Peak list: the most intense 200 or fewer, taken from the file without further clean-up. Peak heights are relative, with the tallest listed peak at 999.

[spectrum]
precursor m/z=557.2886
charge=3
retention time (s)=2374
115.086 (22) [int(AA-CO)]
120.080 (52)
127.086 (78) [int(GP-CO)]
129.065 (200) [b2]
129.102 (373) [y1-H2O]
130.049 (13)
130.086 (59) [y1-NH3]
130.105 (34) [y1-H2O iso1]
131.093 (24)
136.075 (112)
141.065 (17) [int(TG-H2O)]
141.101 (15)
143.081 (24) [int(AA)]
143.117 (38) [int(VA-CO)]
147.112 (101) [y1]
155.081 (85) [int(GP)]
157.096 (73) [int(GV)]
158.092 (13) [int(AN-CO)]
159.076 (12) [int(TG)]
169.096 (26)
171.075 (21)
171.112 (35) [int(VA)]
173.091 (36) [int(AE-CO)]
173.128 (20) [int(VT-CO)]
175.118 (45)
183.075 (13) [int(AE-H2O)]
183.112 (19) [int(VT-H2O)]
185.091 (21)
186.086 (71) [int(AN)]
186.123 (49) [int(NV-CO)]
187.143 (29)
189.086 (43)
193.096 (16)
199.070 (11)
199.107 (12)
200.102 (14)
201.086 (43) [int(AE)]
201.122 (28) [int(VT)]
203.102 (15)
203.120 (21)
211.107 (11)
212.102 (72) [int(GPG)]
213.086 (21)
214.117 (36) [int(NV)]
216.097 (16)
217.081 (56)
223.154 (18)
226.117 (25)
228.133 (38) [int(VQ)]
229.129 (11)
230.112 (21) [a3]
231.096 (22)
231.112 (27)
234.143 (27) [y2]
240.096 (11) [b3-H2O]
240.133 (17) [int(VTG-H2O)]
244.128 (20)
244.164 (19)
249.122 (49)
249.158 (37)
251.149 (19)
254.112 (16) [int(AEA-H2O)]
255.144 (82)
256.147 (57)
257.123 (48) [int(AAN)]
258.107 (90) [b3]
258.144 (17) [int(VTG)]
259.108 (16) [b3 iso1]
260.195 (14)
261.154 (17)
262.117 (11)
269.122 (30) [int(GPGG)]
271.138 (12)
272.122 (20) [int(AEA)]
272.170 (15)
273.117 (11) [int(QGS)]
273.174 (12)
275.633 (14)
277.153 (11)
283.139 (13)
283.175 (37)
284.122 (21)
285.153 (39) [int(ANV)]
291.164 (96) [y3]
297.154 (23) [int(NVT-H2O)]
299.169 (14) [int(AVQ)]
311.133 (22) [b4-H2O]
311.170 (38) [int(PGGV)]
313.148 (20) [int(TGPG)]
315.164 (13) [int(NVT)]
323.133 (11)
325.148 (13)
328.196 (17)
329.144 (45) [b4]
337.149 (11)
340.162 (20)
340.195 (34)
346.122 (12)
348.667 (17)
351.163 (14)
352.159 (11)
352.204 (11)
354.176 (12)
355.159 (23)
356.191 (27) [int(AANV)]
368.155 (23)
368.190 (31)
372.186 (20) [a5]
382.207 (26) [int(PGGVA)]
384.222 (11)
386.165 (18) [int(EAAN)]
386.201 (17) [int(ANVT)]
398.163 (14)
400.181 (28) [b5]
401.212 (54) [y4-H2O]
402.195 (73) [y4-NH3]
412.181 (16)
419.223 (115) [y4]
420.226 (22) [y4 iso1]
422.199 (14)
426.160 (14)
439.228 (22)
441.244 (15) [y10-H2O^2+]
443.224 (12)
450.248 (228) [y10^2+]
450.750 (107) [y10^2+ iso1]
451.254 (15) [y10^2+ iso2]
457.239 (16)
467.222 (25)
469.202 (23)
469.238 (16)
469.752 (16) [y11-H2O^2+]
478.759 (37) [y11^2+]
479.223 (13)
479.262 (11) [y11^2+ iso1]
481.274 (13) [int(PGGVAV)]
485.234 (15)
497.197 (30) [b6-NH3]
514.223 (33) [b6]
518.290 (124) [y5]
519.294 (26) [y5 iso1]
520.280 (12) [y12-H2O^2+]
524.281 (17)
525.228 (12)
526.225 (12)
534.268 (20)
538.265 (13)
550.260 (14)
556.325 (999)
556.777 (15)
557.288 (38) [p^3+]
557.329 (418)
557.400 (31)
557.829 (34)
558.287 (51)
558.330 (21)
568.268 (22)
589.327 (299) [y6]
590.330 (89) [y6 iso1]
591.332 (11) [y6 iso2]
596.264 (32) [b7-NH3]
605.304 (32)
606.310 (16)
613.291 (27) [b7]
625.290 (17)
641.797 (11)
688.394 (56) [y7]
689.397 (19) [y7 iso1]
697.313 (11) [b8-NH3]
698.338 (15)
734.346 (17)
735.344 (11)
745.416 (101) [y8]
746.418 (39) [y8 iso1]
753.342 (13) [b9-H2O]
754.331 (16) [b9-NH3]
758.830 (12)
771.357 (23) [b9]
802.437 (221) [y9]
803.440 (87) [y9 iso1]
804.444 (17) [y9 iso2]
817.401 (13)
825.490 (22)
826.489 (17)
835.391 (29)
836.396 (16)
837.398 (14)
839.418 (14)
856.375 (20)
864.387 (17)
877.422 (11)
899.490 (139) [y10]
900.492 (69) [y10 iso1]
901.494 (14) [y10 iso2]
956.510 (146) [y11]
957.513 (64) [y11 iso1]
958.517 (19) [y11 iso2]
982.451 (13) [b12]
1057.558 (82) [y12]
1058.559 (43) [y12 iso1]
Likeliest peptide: GAEAANVTGPGGVAVQGSK (confidence 0.99)
Modifications: none; Molecular formula: C69H116N22O26; Precursor mass error: +0.5 ppm; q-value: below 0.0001; From protein: Y box binding protein 1 (YBX1, A0A671THS3); Protein positions: 82-100; Precursor neutral mass: 1668.844 Da

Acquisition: The specimen is from Sparus aurata. The peptides come from proteins digested with trypsin. The peptides were measured on Q Exactive.